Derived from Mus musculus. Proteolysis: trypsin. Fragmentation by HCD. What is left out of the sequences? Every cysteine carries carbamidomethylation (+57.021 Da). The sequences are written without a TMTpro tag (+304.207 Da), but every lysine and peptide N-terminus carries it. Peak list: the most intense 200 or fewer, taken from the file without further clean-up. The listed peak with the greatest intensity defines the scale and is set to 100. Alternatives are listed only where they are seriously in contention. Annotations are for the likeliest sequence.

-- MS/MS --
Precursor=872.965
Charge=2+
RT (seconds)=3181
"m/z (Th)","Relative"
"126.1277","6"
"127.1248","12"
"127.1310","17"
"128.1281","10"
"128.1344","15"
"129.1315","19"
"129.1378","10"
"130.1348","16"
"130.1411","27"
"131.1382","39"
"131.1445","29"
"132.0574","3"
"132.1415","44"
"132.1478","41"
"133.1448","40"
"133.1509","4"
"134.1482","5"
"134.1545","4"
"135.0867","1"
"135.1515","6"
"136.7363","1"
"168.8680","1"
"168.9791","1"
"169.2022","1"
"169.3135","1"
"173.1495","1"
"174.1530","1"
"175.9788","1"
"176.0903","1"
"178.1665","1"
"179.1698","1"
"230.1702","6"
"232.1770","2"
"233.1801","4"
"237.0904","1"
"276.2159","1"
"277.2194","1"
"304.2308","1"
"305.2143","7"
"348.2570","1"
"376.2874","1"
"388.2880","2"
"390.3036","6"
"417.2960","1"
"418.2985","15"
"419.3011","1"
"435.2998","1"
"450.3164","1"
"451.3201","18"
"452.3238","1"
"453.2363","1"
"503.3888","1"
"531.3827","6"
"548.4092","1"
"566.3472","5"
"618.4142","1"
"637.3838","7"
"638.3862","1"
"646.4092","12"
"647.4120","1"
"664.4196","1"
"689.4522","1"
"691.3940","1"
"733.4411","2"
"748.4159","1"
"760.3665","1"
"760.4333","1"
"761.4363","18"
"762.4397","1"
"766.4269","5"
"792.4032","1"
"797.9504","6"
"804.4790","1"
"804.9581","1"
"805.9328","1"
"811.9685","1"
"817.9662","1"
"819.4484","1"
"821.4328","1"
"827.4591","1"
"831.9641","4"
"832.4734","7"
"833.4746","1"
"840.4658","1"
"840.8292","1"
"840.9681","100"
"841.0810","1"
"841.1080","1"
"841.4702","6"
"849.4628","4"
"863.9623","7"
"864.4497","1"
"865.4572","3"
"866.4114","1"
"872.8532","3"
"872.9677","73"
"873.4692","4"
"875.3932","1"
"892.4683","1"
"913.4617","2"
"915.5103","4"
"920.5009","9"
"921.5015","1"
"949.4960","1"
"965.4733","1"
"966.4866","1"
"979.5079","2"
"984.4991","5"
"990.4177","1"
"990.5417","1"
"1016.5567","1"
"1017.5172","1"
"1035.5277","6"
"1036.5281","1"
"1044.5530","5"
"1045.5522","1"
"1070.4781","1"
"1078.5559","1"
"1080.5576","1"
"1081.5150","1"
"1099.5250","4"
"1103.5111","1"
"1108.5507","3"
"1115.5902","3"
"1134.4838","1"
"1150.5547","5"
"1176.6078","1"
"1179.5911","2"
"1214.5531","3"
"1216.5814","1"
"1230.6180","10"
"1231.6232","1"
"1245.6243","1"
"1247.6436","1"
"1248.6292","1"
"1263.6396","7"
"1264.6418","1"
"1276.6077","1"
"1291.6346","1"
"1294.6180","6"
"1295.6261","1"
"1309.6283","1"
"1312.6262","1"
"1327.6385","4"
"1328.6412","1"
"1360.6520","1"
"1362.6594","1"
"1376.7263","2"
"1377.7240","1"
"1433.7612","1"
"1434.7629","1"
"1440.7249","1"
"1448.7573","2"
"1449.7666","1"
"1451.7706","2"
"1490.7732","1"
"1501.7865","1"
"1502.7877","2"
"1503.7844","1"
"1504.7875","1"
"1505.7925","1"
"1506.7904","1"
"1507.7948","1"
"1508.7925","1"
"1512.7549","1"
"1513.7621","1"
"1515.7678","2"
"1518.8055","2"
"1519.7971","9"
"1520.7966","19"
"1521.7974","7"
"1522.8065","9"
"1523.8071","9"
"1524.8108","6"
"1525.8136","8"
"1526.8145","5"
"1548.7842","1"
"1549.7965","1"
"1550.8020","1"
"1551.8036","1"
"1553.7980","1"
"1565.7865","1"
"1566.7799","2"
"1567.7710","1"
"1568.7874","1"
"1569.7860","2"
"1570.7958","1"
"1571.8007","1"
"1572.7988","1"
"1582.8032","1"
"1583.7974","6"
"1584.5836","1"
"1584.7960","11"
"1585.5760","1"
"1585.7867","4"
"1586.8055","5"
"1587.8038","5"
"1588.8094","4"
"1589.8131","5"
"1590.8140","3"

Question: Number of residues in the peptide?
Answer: The peptide has 10 residues.

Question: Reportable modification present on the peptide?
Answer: Yes, the peptide bears oxidation on M6.

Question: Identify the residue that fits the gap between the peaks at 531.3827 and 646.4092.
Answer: The gap is 115.0265, which matches aspartate (D), residue mass 115.0269.

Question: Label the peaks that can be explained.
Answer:
  451.3201 y1
  566.3472 y2
  637.3838 y3
  766.4269 y4
  913.4617 y5
  984.4991 y6
  1099.5250 y7
  1214.5531 y8
  1327.6385 y9
  418.2985 b1
  531.3827 b2
  646.4092 b3
  761.4363 b4
  832.4734 b5
  979.5079 b6
  1108.5507 b7
  1179.5911 b8
  1294.6180 b9
  748.4159 y4-H2O
  849.4628 y5-CH4SO
  920.5009 y6-CH4SO
  1035.5277 y7-CH4SO
  1081.5150 y7-H2O
  1150.5547 y8-CH4SO
  1263.6396 y9-CH4SO
  1309.6283 y9-H2O
  915.5103 b6-CH4SO
  1044.5530 b7-CH4SO
  1115.5902 b8-CH4SO
  1230.6180 b9-CH4SO
  1276.6077 b9-H2O
  390.3036 a1
  503.3888 a2
  618.4142 a3
  733.4411 a4
  804.4790 a5
  1080.5576 a7
  840.9681 precursor-CH4SO++
  863.9623 precursor-H2O++
  864.4497 precursor-NH3++
  872.9677 precursor++
  305.2143 tag ion
  126.1277 reporter
  127.1248 reporter
  127.1310 reporter
  128.1281 reporter
  128.1344 reporter
  129.1315 reporter
  129.1378 reporter
  130.1348 reporter
  130.1411 reporter
  131.1382 reporter
  131.1445 reporter
  132.1415 reporter
  132.1478 reporter
  133.1448 reporter
  133.1509 reporter
  134.1482 reporter
  134.1545 reporter
  135.1515 reporter
  419.3011 b1 iso1
  452.3238 y1 iso1
  638.3862 y3 iso1
  647.4120 b3 iso1
  762.4397 b4 iso1
  833.4746 b5 iso1
  841.4702 precursor-CH4SO++ iso1
  873.4692 precursor++ iso1
  921.5015 y6-CH4SO iso1
  1036.5281 y7-CH4SO iso1
  1045.5522 b7-CH4SO iso1
  1231.6232 b9-CH4SO iso1
  1264.6418 y9-CH4SO iso1
  1295.6261 b9 iso1
  1328.6412 y9 iso1

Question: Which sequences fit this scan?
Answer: {"LLDDAM[+15.9949]EADK": 0.99}

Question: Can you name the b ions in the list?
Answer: b1, b2, b3, b4, b5, b6, b7, b8 and b9.

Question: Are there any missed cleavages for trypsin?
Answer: No site was missed.